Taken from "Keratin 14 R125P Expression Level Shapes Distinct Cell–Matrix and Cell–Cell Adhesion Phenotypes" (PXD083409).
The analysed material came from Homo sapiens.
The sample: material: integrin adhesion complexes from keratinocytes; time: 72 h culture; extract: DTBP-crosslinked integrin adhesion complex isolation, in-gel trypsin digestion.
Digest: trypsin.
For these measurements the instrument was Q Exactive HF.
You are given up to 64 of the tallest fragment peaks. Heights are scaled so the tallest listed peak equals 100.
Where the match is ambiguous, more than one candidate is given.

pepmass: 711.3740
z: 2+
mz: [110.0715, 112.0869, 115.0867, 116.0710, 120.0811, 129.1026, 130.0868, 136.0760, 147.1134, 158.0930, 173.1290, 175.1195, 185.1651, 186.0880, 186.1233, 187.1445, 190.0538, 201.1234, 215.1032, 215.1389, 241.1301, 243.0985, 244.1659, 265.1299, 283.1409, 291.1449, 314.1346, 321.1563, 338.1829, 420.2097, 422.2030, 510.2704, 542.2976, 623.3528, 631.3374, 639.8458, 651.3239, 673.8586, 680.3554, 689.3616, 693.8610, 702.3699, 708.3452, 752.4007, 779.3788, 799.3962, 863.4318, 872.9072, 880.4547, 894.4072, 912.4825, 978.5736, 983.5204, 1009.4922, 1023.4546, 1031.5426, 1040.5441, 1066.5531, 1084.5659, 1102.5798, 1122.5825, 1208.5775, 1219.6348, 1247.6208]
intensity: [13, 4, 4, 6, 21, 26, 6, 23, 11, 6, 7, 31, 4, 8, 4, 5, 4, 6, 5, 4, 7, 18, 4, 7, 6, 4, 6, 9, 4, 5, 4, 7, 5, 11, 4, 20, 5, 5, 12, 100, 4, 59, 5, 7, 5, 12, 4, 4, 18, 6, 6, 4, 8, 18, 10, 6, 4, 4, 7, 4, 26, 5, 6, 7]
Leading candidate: [+42.0106]-TRLEQEIATYR [80%]; or another sequence or form [20%]
Explained peaks: 112.09: R-NH3 immonium, 116.07: a1, 136.08: Y immonium, 158.09: y1-NH3, 175.12: y1, 283.14: b2-NH3, 321.16: y2-NH3, 338.18: y2, 422.20: y3-NH3, 510.27: y4, 542.30: b4, 623.35: y5, 631.34: y10-NH3^2+, 639.85: y10^2+, 702.37: prec-H2O^2+, 752.40: y6, 799.40: b6, 863.43: y7-NH3, 880.45: y7, 912.48: b7, 983.52: b8, 1009.49: y8, 1066.55: b9-H2O, 1084.57: b9, 1122.58: y9, 1219.63: a10, 1247.62: b10